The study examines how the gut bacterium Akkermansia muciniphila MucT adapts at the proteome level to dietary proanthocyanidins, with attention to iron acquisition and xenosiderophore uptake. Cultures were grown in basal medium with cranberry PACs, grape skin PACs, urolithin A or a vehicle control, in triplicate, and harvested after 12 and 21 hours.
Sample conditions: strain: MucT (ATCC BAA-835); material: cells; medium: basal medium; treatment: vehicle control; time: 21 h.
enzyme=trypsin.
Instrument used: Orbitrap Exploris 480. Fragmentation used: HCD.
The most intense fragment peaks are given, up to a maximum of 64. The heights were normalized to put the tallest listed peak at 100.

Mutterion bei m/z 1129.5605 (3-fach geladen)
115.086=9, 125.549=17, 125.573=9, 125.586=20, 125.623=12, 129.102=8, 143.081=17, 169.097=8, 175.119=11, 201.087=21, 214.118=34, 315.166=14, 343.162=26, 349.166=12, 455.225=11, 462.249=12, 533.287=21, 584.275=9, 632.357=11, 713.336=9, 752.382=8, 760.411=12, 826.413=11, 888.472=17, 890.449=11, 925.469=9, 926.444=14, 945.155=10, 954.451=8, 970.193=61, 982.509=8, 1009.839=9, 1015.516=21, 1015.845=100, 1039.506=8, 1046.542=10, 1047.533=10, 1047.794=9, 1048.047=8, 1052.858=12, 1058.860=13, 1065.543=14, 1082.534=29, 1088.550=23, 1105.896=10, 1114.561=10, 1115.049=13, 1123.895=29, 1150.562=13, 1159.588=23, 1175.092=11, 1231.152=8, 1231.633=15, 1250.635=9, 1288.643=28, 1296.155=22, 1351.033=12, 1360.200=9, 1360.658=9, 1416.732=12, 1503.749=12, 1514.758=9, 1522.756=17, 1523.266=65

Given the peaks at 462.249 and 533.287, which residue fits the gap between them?
The residue matching the gap of 71.038 is alanine (A), residue mass 71.037.

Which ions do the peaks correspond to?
{"175.119": "y1", "349.166": "y2", "462.249": "y3", "533.287": "y4", "632.357": "y5", "760.411": "y6", "888.472": "y7", "1088.550": "y9", "1159.588": "y10", "1416.732": "y12", "1503.749": "y13", "752.382": "y13^2", "925.469": "y16^2", "1522.756": "y26^2", "143.081": "b2", "214.118": "b3", "343.162": "b4", "1039.506": "b10", "115.086": "a2", "315.166": "a4", "455.225": "PDNK internal"}

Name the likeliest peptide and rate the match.
AAAEPDNKELQEQLAQFSKEAAEQQVALC[+71.0371]R - probable

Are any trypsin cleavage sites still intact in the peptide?
Yes, 2; the enzyme did not cut after K8 and K19.

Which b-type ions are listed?
b2, b3, b4 and b10.

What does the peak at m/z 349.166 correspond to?
The peak at m/z 349.166 comes from y2, that is, the last 2 residues (CR), charge 1+.

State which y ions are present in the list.
y1, y2, y3, y4, y5, y6, y7, y9, y10, y12, y13, y16 and y26.